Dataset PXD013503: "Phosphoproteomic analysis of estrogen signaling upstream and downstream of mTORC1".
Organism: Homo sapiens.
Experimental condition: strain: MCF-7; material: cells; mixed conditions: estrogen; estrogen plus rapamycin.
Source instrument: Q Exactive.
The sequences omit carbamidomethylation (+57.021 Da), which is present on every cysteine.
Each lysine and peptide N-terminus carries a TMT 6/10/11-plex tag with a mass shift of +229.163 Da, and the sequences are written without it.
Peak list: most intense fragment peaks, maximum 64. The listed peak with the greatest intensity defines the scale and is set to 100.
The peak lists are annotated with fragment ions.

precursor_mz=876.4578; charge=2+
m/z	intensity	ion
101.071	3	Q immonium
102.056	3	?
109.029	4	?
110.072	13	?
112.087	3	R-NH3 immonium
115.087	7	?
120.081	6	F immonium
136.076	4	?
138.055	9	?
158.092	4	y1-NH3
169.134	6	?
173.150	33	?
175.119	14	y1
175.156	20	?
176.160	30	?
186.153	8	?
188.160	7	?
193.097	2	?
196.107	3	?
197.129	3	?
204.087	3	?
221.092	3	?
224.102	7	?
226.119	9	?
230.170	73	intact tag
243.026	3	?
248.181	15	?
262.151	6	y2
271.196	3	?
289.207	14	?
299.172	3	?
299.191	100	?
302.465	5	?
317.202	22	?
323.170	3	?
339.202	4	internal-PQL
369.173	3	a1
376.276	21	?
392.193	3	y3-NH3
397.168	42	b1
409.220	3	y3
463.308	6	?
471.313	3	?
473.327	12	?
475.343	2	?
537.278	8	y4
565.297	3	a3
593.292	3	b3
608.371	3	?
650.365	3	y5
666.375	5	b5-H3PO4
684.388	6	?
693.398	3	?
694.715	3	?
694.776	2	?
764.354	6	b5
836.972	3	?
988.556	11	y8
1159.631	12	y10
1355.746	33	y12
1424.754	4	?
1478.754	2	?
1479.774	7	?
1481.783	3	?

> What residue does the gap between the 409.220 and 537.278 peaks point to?
Difference 128.058, in line with glutamine (Q) (residue mass 128.059).

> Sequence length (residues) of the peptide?
It contains 13 residues.

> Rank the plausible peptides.
#1 S(+79.97)PVGNPQLIQFSR, probability 99%

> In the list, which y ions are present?
y1, y2, y3, y4, y5, y8, y10 and y12.

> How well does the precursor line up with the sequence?
The calculated m/z is 876.4558, so the error is +2.3 ppm.

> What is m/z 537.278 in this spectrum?
Assignment for m/z 537.278: y4, i.e. the last 4 residues (QFSR), charge 1+.

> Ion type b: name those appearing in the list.
b1, b3 and b5.